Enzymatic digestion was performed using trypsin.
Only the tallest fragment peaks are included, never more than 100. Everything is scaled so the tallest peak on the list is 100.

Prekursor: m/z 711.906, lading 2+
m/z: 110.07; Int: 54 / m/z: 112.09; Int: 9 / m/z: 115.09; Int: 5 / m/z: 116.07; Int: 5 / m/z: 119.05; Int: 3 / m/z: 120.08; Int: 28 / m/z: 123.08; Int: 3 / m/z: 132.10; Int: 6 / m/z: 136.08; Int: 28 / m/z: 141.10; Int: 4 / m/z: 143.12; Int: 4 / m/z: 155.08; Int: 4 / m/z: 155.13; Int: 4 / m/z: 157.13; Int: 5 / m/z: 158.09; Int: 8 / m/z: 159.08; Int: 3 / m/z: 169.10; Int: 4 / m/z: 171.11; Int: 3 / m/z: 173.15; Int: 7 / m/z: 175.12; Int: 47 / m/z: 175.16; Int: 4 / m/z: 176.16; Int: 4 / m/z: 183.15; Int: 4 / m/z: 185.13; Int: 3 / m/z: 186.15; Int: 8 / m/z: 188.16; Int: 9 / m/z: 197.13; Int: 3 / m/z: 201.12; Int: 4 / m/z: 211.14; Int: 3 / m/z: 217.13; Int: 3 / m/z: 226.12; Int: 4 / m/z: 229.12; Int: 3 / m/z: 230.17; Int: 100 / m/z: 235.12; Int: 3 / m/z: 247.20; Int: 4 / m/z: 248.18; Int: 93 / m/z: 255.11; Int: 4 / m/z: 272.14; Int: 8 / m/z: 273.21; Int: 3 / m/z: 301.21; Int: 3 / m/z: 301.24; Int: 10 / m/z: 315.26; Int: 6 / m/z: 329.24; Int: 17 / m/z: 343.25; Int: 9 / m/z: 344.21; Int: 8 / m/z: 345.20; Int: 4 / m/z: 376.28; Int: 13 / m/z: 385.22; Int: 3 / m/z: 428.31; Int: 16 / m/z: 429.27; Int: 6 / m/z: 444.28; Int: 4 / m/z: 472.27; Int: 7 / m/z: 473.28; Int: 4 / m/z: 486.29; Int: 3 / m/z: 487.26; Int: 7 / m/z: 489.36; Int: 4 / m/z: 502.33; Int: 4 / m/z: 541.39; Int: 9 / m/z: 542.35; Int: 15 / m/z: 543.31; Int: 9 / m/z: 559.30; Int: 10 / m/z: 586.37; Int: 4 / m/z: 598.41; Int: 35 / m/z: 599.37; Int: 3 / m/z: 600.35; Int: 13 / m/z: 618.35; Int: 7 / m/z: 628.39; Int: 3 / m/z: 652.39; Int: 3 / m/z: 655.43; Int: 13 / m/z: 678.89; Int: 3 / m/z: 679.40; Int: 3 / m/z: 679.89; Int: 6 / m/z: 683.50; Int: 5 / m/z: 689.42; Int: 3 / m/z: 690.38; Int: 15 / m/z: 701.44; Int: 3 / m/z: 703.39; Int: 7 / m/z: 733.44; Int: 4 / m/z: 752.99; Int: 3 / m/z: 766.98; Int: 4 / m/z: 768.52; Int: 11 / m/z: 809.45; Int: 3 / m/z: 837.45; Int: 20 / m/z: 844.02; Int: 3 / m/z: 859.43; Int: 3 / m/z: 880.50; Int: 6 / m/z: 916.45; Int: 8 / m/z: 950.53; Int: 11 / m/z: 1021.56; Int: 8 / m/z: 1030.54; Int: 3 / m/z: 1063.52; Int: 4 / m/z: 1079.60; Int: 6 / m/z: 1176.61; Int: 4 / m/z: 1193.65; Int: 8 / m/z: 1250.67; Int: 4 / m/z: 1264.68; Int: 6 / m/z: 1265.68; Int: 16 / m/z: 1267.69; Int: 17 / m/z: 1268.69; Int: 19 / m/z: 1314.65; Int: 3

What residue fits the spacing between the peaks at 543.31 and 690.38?
That is a gap of 147.07, so it matches phenylalanine (F) (residue mass 147.07).

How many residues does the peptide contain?
10 residues in total.

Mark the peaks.
112.09 imm(R-NH3), 120.08 imm(F), 158.09 y(1)-NH3, 175.12 y(1), 230.17 whole tag, 272.14 y(2)-NH3, 344.21 b(1), 385.22 y(3)-NH3, 444.28 a(2), 472.27 b(2), 473.28 y(4), 543.31 b(3), 586.37 y(5), 690.38 b(4), 703.39 p-NH3(2+), 733.44 y(6), 809.45 a(5), 837.45 b(5), 880.50 y(7), 950.53 b(6), 1021.56 b(7), 1079.60 y(9)

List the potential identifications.
[+229.1629]-NQAFFLALNR
Chance of being right: 0.99

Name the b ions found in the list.
b1, b2, b3, b4, b5, b6 and b7.

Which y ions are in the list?
y1, y4, y5, y6, y7 and y9.

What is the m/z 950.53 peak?
Peak m/z 950.53 -> b(6): the first 6 residues (NQAFFL), charge 1+.

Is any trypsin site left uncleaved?
Count: 0.